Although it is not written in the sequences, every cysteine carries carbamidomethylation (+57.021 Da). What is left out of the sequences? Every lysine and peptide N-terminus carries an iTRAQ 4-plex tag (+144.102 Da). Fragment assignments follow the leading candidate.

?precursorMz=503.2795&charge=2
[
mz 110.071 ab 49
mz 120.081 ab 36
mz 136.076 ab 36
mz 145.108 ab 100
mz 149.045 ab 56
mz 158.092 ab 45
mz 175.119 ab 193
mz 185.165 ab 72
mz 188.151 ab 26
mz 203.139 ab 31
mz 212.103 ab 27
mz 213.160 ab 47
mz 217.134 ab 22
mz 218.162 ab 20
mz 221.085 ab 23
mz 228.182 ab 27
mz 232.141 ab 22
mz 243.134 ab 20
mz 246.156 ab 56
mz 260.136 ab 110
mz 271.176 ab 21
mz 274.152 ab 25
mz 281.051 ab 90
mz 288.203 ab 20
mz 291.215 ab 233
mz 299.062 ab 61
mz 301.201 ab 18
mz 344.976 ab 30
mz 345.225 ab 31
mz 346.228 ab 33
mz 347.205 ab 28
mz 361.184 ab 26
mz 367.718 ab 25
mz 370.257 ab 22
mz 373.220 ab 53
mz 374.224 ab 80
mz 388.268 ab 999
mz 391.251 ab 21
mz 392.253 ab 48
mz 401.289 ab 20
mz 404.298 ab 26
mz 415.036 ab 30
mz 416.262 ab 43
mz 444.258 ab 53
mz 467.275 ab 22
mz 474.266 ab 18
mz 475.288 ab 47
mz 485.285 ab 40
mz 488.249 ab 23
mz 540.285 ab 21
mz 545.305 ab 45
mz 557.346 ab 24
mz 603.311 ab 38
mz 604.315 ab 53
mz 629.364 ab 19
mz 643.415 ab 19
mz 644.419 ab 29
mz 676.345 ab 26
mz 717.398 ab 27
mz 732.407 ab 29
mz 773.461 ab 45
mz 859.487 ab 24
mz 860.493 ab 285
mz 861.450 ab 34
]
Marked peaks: 175.12 y1 | 246.16 y2 | 732.41 y6 | 274.15 b1 | 629.36 b4 | 158.09 y1-NH3 | 145.11 intact tag
Proposed sequence: ELLEMAR, probability 70% / DTVEQLR via the M+1 peak, probability 10%
Different peptides fit this precursor.
Neutral mass: 1004.544 Da

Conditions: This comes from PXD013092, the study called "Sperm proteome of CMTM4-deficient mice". The material is from Mus musculus. Conditions of this sample: material: sperm; itraq mix: Cmtm4 knockout and wild type. Enzymatic digestion was performed using trypsin. Recorded on Q Exactive.